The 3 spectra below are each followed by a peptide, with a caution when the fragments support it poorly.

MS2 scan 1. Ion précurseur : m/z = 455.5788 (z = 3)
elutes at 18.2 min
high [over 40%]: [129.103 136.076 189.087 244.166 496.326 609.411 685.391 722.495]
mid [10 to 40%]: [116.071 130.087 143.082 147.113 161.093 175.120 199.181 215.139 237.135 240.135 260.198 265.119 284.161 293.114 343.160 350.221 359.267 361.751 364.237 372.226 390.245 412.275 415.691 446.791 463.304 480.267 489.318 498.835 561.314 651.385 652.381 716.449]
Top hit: YEINENIVSKR [weak]; or YELNENIVSKR [weak]
These differ only by I and L, which have the same mass.
Matched peaks, assuming the first:
ion	m/z
y1	175.120
y3	390.245
y4	489.318
y6	716.449
y8(2+)	480.267
b2	293.114
a2	265.119
immonium Y	136.076

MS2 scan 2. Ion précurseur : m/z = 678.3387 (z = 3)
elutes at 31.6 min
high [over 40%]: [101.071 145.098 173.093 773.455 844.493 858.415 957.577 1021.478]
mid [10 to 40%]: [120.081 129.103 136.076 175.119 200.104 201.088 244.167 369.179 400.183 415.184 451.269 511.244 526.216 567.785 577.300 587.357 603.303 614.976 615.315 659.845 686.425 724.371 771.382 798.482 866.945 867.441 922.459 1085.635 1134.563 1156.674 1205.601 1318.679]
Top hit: TAQGDLELALYSGHGEFPK [very strong]
Mods: none
Elemental formula: C91H137N23O30
Bond coverage: 10 of 18
From protein: 2-oxoglutarate synthase subunit KorA (MMP0306, Q6M0G5)
Protein positions: 314-332
Organism: Methanococcus maripaludis
Matched peaks:
ion	m/z
y2	244.167
y5	577.300
y7	771.382
y8	858.415
y9	1021.478
y9(2+)	511.244
y10	1134.563
y10(2+)	567.785
y11	1205.601
y11(2+)	603.303
y12	1318.679
y12(2+)	659.845
y13(2+)	724.371
b2	173.093
y1-18	129.103
y17-17(2+)	922.459
a2	145.098
internal AQ	200.104
internal GDLE	415.184
immonium Q	101.071
immonium F	120.081
immonium Y	136.076

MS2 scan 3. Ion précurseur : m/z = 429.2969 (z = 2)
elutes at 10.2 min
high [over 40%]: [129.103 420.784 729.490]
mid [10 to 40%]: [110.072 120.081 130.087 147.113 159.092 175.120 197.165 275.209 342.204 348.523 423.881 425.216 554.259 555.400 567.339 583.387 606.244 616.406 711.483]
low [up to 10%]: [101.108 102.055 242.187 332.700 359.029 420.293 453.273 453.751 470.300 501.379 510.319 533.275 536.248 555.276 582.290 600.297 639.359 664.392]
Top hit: KLDLIKK [very strong]
Mods: none
Elemental formula: C40H76N10O10
Bond coverage: 6 of 6
From protein: 2-oxoglutarate synthase subunit KorA (MMP0306, Q6M0G5)
Protein positions: 450-456
Organism: Methanococcus maripaludis
Matched peaks:
ion	m/z
y1	147.113
y2	275.209
y4	501.379
y5	616.406
y6	729.490
b2	242.187
b4	470.300
b5	583.387
b6	711.483
y1-18	129.103
y1-17	130.087
b4-17	453.273
a1	101.108
prec-18(2+)	420.293
prec-17(2+)	420.784
internal LDL	342.204

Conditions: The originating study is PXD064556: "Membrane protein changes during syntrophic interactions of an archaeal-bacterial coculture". Species listed for the study: Nitratidesulfovibrio vulgaris str. Hildenborough and Methanococcus maripaludis S2. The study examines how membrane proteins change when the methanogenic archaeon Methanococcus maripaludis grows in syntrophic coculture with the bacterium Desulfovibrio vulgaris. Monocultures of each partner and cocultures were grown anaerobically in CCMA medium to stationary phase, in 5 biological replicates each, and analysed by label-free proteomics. The proteins underwent trypsin digestion. Fragmentation: HCD; instrument: Orbitrap Exploris 480.